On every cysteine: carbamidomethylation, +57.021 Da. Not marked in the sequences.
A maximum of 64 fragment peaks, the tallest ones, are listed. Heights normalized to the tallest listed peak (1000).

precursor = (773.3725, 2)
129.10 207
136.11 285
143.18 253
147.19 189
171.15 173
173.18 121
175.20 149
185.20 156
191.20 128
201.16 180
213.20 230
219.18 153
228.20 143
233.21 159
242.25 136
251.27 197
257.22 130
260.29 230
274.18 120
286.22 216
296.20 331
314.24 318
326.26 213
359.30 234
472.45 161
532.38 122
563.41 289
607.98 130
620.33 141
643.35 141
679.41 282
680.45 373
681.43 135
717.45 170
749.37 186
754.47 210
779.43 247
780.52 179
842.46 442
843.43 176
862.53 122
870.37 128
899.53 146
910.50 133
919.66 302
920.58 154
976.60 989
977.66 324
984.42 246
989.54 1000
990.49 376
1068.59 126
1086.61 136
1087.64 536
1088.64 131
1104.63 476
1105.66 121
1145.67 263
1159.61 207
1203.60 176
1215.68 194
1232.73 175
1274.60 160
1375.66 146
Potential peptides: {"GITDGIFYFNNER": "firm"}
Chemical formula: C70H100N18O22
Monoisotopic mass: 1544.7260 Da
Mass error: +2.9 ppm
Intensity explained: 29%
Observed mass: 1544.730 Da
Order taken from the database: G1-I2, G5-I6, N10-E12
Assigned peaks:
y1 +R	175.20
y4 +NNE	532.38
y5 +F	679.41
y6 +Y	842.46
y7 +F	989.54
y9 +GI	1159.61
y10 +D	1274.60
y11 +T	1375.66
b2 +GI	171.15
y2-H2O	286.22
a2	143.18
a4	359.30
immonium Y	136.11
y6 isotope	843.43
y7 isotope	990.49

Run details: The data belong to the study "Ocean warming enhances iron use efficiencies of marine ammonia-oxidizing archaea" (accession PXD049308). The origin of the sample is Nitrosopumilus maritimus SCM1. Sample details: strain: SCM1; material: whole cells; medium: trace metal clean medium with 1 mM ammonia. Proteolysis was carried out with trypsin. The data come from Orbitrap Fusion. Fragment m/z values are accurate only to about 0.5.